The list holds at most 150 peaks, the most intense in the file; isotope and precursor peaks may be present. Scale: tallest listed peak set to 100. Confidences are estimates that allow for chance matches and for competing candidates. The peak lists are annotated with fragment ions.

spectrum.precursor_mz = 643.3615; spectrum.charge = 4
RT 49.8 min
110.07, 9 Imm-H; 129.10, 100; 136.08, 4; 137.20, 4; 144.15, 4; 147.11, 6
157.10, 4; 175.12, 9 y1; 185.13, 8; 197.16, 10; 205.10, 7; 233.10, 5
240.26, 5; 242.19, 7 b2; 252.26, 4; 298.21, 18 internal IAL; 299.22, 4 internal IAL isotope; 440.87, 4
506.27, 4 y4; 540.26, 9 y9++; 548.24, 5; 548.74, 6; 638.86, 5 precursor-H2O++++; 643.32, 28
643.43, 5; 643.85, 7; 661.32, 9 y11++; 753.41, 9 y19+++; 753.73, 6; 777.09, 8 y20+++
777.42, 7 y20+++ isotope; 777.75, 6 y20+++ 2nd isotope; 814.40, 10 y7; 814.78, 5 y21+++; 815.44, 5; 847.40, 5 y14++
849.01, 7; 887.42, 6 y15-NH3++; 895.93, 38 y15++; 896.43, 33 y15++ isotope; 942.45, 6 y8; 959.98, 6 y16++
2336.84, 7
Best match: KIALLLKPDKEIEHQGNHMTVR (0.99)
Elemental formula: C113H192N34O32S
Share of listed intensity explained: 47%
Bonds covered: 12 of 21
Source protein: Retinol-binding protein 5 (RBP5, P82980)
Position in protein: 32-53
Organism: Homo sapiens
Observed mass: 2569.417 Da
Stretches of unproven order: D9-E11, I12-E13, G16-H18, M19-V21

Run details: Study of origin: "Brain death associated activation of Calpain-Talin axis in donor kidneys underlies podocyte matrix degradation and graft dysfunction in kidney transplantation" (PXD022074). Sample origin: Homo sapiens. Sample conditions: run type: fraction series; material: kidney cortex biopsy, pooled; fraction: gel slice 22. Enzymatic digestion was performed using trypsin. Mass spectrometer used: Q Exactive HF.